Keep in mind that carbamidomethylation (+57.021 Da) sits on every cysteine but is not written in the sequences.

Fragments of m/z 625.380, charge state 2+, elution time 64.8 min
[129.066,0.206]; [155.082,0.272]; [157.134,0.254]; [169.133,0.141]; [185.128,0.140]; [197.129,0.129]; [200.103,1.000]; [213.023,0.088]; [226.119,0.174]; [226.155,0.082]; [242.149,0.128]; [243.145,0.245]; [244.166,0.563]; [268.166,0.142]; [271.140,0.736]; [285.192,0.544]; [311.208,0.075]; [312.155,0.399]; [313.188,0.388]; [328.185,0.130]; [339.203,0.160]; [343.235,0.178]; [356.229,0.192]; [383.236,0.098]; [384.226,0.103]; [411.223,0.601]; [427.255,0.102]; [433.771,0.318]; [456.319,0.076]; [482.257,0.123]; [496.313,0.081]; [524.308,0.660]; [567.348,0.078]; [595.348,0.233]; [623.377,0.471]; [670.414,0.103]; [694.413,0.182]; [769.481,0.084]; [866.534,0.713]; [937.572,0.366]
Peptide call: AGAIAPVDVIVPK [99%]
Modified residues: none; Monoisotopic mass: 1248.7442 Da; Matched intensity: 70%; Bond coverage: 9 of 12; Protein: Large ribosomal subunit protein uL10 (DPMN_073037, A0A9D4HDA6); Protein's organism: Dreissena polymorpha; Neutral mass: 1248.745 Da; Residues the ladder does not order: A1-G2, D8-V9, P12-K13
Matched peaks: 200.10 = b3; 866.53 = y8; 524.31 = int(PVDVI); 411.22 = int(PVDV); 244.17 = y2; 285.19 = a4; 623.38 = int(PVDVIV); 312.16 = int(PVD); 313.19 = b4; 937.57 = y9; 433.77 = y8²⁺; 129.07 = b2; 356.23 = a5; 343.24 = y3; 268.17 = int(APV); 328.19 = int(DVI); 242.15 = int(GAI); 670.41 = y6; 384.23 = b5; 427.26 = int(VDVI); 769.48 = y7; 226.16 = y2-H2O; 456.32 = y4

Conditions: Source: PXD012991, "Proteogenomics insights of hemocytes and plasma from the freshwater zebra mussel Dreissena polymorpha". The sample analysed here came from Dreissena polymorpha. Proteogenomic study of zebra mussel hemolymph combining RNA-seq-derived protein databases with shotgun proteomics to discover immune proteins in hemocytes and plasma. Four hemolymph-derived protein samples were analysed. Proteins were subjected to digestion with trypsin. The spectra were recorded on Q Exactive.